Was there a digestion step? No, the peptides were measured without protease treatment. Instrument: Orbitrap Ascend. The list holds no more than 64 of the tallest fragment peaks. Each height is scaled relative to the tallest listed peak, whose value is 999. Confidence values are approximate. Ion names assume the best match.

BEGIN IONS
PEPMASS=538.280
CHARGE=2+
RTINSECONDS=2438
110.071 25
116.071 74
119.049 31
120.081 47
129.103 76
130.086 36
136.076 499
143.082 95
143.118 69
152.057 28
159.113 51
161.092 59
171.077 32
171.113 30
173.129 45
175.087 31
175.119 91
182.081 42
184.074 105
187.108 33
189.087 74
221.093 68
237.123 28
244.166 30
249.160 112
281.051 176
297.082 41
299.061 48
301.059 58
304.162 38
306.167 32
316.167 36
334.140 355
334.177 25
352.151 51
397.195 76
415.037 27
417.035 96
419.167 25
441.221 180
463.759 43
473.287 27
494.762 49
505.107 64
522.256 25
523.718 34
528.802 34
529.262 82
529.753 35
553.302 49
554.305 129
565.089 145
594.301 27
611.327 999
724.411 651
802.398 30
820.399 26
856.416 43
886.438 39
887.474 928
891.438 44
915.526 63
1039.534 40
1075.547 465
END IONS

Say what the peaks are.
175.119 (y1), 304.162 (y2), 441.221 (y3), 554.305 (y4), 611.327 (y5), 306.167 (y5++), 724.411 (y6), 887.474 (y7), 494.762 (y8++), 189.087 (b2), 352.151 (b3), 522.256 (b5), 594.301 (y5-NH3), 171.077 (b2-H2O), 334.140 (b3-H2O), 161.092 (a2), 1075.547 (parent), 143.118 (int(LG-CO)), 171.113 (int(LG)), 334.177 (int(YLG)), 110.071 (imm. H), 136.076 (imm. Y)

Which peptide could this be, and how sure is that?
STYLGIHER (confidence 0.99)

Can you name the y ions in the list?
y1, y2, y3, y4, y5, y6, y7 and y8.